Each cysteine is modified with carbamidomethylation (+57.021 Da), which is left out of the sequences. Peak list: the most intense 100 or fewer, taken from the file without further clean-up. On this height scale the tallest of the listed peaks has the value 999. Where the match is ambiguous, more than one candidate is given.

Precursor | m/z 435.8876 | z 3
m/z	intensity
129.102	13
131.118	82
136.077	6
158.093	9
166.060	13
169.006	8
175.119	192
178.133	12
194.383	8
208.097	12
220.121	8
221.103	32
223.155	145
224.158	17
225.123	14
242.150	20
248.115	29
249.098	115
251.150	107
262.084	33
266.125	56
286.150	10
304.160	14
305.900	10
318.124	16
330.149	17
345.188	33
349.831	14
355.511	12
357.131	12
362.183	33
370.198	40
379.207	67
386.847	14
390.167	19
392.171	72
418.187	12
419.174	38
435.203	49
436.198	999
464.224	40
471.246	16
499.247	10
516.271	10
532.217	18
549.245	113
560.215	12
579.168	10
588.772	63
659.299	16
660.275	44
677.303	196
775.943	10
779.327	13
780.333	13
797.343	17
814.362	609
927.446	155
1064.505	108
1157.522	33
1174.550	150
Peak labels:
y1 +R 175.119
y2 +E 304.160
y4 +NM 549.245
y5 +Q 677.303
y6 +H 814.362
y7 +I 927.446
y7^2 464.224
y8 +H 1064.505
b2 +LQ 242.150
b3 +H 379.207
y1-17 158.093
y2-18 286.150
y4-17 532.217
y5-18 659.299
y5-17 660.275
y5-18^2 330.149
y9-18 1174.550
b2-17 225.123
b3-17 362.183
internal HI-28 223.155
internal HI 251.150
internal QH 266.125
internal QHIH 516.271
internal HI-28 13C 224.158
Suggested sequence: LQHIHQNMER
Confidence in the match: very strong
PTMs: none
Intensity explained: 53%
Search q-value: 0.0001
Observed mass: 1304.641 Da

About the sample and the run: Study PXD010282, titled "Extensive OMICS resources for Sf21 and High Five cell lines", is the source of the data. The study covers Spodoptera frugiperda and Trichoplusia ni. Recorded for this sample: strain: High Five; material: cells; extract: tryptic peptides, high pH reversed-phase prefractionated; method: MaxQuant Andromeda peak list, HCD FTMS. Digest: trypsin. Note that fragments of known charge are reported as if singly charged.